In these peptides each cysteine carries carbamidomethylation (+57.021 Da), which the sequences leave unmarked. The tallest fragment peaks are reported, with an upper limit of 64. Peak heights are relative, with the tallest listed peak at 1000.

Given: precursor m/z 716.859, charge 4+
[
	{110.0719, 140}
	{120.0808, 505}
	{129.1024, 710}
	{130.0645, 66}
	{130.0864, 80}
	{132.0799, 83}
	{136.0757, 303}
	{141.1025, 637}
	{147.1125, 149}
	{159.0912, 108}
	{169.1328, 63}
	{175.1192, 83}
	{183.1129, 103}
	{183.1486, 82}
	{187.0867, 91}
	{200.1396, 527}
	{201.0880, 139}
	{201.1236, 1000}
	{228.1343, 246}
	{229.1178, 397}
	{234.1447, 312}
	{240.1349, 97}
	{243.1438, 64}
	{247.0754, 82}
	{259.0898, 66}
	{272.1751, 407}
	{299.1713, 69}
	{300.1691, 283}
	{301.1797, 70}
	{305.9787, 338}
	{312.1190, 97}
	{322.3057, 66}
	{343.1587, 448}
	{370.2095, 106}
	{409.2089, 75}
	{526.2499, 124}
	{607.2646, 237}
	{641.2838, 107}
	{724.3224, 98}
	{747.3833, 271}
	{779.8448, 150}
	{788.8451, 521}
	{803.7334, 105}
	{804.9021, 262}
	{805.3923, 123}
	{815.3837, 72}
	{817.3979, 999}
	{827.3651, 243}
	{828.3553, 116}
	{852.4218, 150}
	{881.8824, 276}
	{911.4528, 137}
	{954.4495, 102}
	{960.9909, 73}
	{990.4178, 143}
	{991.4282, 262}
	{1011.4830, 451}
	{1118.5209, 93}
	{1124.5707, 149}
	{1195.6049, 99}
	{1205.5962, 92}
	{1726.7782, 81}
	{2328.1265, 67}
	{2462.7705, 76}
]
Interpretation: DLNIDMNKVNVN(deam)GGAIAIGHPIGCSGAR
Conf.: near certain, 98%
Formula: C119H198N38O40S2; Monoisotopic mass: 2863.4069 Da; Matched intensity: 37%; Bond coverage: 14 of 27; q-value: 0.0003; Protein: Acetyl-CoA acetyltransferase (thlA, Q18AR0); Position in protein: 329-356; Organism: Clostridioides difficile; Measured neutral mass: 2863.407 Da; Residues the ladder does not order: D1-L2, D5-K8, N10-V11, G13-I16, P21-I22, G23-A27
Matched peaks:
* 201.1236 = a2
* 817.3979 = y8
* 1011.4830 = y10
* 343.1587 = b3
* 229.1178 = b2
* 747.3833 = y16²⁺
* 804.9021 = y17²⁺
* 607.2646 = y6
* 1124.5707 = y11
* 110.0719 = immonium H
* 911.4528 = y19²⁺
* 803.7334 = y24³⁺
* 954.4495 = y9
* 1195.6049 = y12
* 175.1192 = y1
* 409.2089 = y8²⁺
* 960.9909 = y20²⁺
* 299.1713 = internal GGAI

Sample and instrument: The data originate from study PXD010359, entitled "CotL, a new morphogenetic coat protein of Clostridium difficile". Origin (species): Clostridioides difficile 630. Recorded for this sample: strain: 630; material: spores; extract: total spore proteins, urea 8 M. Proteins were cut into peptides with trypsin. Acquired on Q Exactive HF with HCD.